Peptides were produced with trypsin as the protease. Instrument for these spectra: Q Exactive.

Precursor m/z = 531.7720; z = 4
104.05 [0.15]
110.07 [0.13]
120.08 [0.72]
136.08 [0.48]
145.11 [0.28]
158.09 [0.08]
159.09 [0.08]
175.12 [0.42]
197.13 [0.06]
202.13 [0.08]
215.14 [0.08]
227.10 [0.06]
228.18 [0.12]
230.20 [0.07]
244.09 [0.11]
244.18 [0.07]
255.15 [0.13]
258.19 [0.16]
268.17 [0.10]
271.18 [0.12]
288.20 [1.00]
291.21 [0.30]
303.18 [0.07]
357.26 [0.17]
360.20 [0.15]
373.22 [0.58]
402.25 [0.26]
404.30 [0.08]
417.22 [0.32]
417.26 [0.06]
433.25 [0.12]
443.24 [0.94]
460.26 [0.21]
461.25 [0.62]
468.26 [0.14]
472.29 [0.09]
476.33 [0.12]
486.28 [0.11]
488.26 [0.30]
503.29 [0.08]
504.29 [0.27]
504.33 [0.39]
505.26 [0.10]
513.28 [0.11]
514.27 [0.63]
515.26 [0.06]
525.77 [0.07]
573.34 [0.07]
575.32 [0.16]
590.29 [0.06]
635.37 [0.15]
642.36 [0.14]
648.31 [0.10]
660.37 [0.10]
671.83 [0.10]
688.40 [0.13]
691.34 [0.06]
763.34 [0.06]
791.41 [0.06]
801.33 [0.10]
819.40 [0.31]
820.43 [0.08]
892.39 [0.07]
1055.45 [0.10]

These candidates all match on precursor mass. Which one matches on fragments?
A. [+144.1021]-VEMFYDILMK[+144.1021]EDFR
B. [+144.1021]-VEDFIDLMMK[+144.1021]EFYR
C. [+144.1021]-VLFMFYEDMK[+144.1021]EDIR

[+144.1021]-VLFMFYEDMK[+144.1021]EDIR, choice C. A count of matched b and y ions gives 3 for A, 4 for B and 10 for C.

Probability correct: 0.99
Fragment annotation:
- 288.20: y2
- 120.08: F immonium
- 136.08: Y immonium
- 175.12: y1
- 504.33: b3
- 145.11: intact tag
- 357.26: b2
- 104.05: M immonium
- 635.37: b4
- 468.26: y6++
- 271.18: y2-NH3
- 476.33: a3
- 671.83: y9++
- 648.31: internal-EDMK[+144.1021]
- 158.09: y1-NH3
- 525.77: y7++
- 244.18: b1
- 590.29: y8++